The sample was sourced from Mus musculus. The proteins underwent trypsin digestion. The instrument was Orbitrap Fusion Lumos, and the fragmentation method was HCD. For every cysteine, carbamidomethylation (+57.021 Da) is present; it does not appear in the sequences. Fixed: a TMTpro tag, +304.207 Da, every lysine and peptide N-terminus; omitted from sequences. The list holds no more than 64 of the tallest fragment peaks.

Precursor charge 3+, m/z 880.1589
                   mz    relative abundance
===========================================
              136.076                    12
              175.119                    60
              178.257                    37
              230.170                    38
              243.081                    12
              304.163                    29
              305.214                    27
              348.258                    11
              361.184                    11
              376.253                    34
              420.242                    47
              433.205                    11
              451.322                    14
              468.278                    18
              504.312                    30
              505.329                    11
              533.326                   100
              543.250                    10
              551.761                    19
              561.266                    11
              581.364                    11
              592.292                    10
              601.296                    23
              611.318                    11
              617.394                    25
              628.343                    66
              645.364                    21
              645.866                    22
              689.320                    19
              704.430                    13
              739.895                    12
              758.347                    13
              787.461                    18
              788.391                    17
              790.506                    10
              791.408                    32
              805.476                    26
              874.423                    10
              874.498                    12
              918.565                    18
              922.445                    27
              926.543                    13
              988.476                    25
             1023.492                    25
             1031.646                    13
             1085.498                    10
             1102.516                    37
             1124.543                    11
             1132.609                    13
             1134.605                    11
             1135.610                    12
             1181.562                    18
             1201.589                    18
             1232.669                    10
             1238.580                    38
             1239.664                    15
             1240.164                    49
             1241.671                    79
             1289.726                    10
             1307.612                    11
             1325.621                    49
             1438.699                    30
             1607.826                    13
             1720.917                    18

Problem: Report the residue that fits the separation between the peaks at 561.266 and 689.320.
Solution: Gap: 128.054 | Match: glutamine (Q) | Residue mass: 128.059

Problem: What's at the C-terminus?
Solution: Arginine, written R.

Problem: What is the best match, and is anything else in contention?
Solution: AQLSTILEEEKVQQEER
How sure: confident, 99%

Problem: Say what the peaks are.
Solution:
y1+: 175.12
y2+: 304.16
y3+: 433.21
y4+: 561.27
y5+: 689.32
y6+: 788.39
y9++: 739.90
y10+: 1607.83
y11+: 1720.92
b1+: 376.25
b2+: 504.31
b3+: 617.39
b4+: 704.43
b5+: 805.48
b6+: 918.57
b7+: 1031.65
b9+: 1289.73
b16++: 1232.67
y4-H2O+: 543.25
b5-H2O+: 787.46
a1+: 348.26
whole tag: 305.21

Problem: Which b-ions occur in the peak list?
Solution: b1, b2, b3, b4, b5, b6, b7, b9 and b16.

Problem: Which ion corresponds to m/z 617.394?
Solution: Ion b3+ is the peak at m/z 617.394: the first 3 residues (AQL), charge 1+.